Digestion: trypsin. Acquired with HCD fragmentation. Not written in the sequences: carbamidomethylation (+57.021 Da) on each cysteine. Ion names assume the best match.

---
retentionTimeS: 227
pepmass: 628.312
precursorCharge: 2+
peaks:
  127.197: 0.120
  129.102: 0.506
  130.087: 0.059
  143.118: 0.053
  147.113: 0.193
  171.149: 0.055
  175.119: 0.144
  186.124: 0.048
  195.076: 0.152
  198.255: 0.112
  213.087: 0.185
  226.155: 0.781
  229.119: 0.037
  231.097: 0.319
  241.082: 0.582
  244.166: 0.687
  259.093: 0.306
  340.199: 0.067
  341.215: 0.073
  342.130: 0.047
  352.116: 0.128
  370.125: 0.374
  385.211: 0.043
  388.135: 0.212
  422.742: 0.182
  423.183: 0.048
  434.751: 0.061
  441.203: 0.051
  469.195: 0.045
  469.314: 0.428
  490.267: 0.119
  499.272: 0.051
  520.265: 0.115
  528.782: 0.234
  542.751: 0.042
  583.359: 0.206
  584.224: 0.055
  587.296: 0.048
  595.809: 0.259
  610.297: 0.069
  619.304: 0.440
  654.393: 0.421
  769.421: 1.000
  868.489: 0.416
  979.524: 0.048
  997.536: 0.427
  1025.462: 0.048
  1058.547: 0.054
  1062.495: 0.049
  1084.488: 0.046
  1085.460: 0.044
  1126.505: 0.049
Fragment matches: y1 = 147.113, y2 = 244.166, y4 = 469.314, y5 = 583.359, y6 = 654.393, y7 = 769.421, y7^2+ = 385.211, y8 = 868.489, y8^2+ = 434.751, y9 = 997.536, y9^2+ = 499.272, b2 = 259.093, b3 = 388.135, y1-H2O = 129.102, y1-NH3 = 130.087, y2-H2O = 226.155, y9-H2O = 979.524, y9-H2O^2+ = 490.267, b2-H2O = 241.082, b3-H2O = 370.125, b4-H2O = 469.195, b5-H2O = 584.224, a2 = 231.097, parent-H2O^2+ = 619.304, int EV = 229.119, int NPK = 340.199
ID: EEEVDANPKPK (0.99)
Modified residues: none; Calculated mass: 1254.6092 Da; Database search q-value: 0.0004; Precursor neutral mass: 1254.609 Da; Termini: one end was not made by the enzyme; Residues the ladder does not order: P8-K9